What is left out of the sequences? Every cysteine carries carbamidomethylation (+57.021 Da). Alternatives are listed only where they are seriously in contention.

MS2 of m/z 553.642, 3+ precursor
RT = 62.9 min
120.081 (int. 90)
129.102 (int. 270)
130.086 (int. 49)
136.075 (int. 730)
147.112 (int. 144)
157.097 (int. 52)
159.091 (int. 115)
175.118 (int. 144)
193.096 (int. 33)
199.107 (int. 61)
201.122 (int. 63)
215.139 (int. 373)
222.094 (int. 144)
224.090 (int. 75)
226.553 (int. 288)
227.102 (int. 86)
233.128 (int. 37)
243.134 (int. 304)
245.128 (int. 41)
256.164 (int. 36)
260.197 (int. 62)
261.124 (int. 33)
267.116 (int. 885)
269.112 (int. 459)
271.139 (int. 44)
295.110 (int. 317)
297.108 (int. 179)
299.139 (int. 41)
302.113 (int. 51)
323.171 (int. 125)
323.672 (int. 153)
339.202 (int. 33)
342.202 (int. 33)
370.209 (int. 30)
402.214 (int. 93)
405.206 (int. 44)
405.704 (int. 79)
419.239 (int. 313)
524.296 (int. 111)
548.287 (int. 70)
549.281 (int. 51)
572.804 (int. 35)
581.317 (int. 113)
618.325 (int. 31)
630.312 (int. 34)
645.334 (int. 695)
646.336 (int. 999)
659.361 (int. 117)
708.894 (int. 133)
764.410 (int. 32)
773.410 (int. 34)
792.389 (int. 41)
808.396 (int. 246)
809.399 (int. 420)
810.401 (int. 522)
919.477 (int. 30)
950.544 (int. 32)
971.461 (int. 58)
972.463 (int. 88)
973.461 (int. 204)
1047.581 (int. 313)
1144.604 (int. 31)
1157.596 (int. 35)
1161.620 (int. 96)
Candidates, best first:
1. LEVGVNPYLREELK, probability 0.99
Modified residues: none
Molecular formula: C75H123N19O23
Share of listed intensity explained: 29%
Bond coverage: 7 of 13
Marked peaks: y(1) 147.11, y(2) 260.20, y(8) 1047.58, y(8)++ 524.30, y(9) 1161.62, y(9)++ 581.32, y(11)++ 659.36, y(12)++ 708.89, y(13)++ 773.41, b(2) 243.13, b(3) 342.20, y(1)-H2O 129.10, y(1)-NH3 130.09, y(9)-NH3 1144.60, y(9)-NH3++ 572.80, y(13)-H2O++ 764.41, a(2) 215.14, internal VGV 256.16, internal GVN 271.14, internal VGVN 370.21, Y immonium 136.08

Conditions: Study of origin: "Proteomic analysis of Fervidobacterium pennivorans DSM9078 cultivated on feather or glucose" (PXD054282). The sample under study is from Fervidobacterium pennivorans DSM 9078. The sample: strain: DSM 9078; genome: CP003260. The enzyme used for digestion was trypsin. The measurements were made on Orbitrap Exploris 480.